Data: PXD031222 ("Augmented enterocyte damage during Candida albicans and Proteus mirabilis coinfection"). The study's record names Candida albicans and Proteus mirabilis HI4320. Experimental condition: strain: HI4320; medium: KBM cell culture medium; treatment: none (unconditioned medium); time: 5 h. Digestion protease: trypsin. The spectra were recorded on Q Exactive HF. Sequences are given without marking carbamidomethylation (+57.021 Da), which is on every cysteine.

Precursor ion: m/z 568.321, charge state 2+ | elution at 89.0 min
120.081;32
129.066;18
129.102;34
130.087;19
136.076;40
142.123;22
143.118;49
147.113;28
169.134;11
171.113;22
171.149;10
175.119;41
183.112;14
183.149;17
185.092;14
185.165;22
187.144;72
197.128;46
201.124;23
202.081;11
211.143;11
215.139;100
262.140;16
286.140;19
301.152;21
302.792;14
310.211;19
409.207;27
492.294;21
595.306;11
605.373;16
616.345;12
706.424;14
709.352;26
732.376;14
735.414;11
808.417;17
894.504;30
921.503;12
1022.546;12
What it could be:
  ITLVNSVFDK (prob. 0.99)
Chemical formula: C52H86N12O16
Theoretical neutral mass: 1134.6285 Da
Matched intensity: 52%
Protein: ABM domain-containing protein (PMI1361, B4EWJ1)
Organism: Proteus mirabilis
Annotation: 120.081 is immonium F | 129.102 is y1-H2O | 130.087 is y1-NH3 | 147.113 is y1 | 187.144 is a2 | 197.128 is b2-H2O | 202.081 is internal NS | 215.139 is b2 | 262.140 is y2 | 301.152 is internal VNS | 310.211 is b3-H2O | 409.207 is y3 | 595.306 is y5 | 709.352 is y6 | 808.417 is y7 | 921.503 is y8 | 1022.546 is y9